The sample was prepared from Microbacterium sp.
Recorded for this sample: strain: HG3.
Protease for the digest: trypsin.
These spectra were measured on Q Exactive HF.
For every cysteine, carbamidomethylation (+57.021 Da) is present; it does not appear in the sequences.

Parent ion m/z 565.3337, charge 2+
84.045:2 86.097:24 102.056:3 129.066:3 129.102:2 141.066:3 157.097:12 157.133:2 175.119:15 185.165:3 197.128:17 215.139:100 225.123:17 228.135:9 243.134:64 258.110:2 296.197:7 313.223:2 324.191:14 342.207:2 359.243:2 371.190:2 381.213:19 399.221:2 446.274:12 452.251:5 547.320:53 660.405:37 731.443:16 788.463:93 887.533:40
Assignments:
* 175.12 = y1 +R
* 359.24 = y3 +AI
* 446.27 = y4 +S
* 547.32 = y5 +T
* 660.41 = y6 +I
* 731.44 = y7 +A
* 788.46 = y8 +G
* 887.53 = y9 +V
* 243.13 = b2 +EL
* 342.21 = b3 +V
* 399.22 = b4 +G
* 225.12 = b2-H2O
* 324.19 = b3-H2O
* 381.21 = b4-H2O
* 452.25 = b5-H2O
* 102.06 = a1
* 215.14 = a2
* 129.07 = int. GA
* 129.10 = int. VG-CO
* 157.10 = int. VG
* 228.14 = int. VGA
* 84.05 = immonium E-H2O
* 86.10 = immonium L/I
Likeliest peptide: ELVGAITSAIR
Est. probability: 99%
Alternatives: nothing close
Molecular formula: C49H88N14O16; Precursor error: +2.3 ppm; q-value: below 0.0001; Precursor neutral mass: 1128.653 Da; Residues whose order the peaks leave open: E1-L2, A9-I10